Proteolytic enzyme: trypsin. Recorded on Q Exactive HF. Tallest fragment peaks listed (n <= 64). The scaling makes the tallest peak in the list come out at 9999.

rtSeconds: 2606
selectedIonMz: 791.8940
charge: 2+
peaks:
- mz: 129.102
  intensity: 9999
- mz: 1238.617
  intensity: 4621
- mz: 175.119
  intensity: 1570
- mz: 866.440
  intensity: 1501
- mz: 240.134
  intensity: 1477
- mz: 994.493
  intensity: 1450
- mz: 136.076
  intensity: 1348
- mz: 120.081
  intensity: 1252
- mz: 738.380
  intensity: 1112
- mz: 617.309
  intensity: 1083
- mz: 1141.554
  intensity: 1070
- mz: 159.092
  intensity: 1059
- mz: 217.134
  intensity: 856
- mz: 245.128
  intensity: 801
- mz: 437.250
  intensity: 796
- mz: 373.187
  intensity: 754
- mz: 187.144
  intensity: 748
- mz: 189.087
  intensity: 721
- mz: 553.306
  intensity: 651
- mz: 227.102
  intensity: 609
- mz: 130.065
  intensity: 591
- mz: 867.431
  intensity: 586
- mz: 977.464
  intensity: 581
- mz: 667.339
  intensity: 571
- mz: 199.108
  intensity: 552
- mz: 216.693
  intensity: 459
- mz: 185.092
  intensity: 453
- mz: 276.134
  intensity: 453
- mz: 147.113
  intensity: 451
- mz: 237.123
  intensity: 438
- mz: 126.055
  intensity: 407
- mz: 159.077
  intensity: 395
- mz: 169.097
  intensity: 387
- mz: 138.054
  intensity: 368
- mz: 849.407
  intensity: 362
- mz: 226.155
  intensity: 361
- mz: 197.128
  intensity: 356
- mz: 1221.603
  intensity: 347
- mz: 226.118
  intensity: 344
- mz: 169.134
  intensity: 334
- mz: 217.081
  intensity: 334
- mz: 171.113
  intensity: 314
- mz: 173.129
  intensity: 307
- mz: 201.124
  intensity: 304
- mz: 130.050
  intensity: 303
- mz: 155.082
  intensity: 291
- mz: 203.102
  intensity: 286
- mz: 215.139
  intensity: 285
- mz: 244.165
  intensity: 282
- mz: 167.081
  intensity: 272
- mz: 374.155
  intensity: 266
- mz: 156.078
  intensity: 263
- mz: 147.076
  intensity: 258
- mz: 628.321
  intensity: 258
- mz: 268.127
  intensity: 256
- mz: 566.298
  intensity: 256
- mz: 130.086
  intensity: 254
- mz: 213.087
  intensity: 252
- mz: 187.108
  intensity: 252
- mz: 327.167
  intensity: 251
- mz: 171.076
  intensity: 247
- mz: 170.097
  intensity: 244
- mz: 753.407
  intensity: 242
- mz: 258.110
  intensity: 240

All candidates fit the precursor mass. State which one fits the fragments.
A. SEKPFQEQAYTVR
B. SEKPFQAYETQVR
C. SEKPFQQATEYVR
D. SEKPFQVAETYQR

Answer: C, SEKPFQQATEYVR. The number of matched b and y ions is 6 for A, 6 for B, 10 for C and 6 for D.

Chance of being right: 99%
Fragment assignments:
y1+	175.119
y3+	437.250
y4+	566.298
y5+	667.339
y6+	738.380
y7+	866.440
y8+	994.493
y9+	1141.554
y10+	1238.617
b2+	217.081
y7-NH3+	849.407
y8-NH3+	977.464
y10-NH3+	1221.603
b3-H2O+	327.167
a2+	189.087
internal PFQ	373.187
imm(F)	120.081
imm(Y)	136.076